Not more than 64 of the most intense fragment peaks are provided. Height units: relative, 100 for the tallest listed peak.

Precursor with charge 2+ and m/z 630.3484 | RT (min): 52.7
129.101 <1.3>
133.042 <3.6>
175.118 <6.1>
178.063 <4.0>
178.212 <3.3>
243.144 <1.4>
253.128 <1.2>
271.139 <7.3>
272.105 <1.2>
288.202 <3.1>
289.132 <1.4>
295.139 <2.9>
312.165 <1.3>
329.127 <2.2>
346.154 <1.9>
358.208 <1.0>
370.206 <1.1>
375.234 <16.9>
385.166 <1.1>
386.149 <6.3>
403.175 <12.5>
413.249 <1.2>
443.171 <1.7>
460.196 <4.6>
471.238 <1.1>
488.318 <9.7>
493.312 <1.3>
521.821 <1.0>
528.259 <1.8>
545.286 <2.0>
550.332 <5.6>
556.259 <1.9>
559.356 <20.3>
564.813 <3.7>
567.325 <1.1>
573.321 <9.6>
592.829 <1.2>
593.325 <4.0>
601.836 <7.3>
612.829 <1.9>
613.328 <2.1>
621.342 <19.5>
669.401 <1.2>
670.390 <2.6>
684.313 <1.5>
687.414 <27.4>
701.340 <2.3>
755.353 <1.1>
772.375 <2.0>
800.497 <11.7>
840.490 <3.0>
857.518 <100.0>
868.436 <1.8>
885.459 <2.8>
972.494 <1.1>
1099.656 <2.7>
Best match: C[Carbamidomethyl]K[GG]GLQALSLR
Estimated confidence: 99%
Modified residues: carbamidomethylation on C1 and a diglycine remnant of ubiquitin on K2
Molecular formula: C52H94N18O16S
Share of listed intensity explained: 80%
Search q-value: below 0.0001
From protein: E3 ubiquitin-protein ligase RNF213 (RNF213, Q63HN8)
Taxon: Homo sapiens
What each peak is: 133.042 a1; 175.118 y1; 288.202 y2; 358.208 y3-17; 370.206 int GLQA; 375.234 y3; 385.166 b2-18; 386.149 b2-17; 403.175 b2; 413.249 int K[GG]GL; 443.171 b3-17; 460.196 b3; 488.318 y4; 550.332 y9^2+; 556.259 b4-17; 559.356 y5; 621.342 prec-18^2+; 669.401 y6-18; 670.390 y6-17; 684.313 b5-17; 687.414 y6; 701.340 b5; 755.353 b6-17; 772.375 b6; 800.497 y7; 840.490 y8-17; 857.518 y8; 868.436 b7-17; 885.459 b7; 972.494 b8; 1099.656 y9

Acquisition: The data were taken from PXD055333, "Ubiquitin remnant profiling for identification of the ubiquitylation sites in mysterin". This one is from Homo sapiens. Sample conditions: strain: HEK293T; material: cells; genotype: mysterin wild type overexpression; extract: K-ε-GG ubiquitin remnant peptide enrichment. The protease here was trypsin. Run on Orbitrap Fusion Lumos, fragmented with HCD.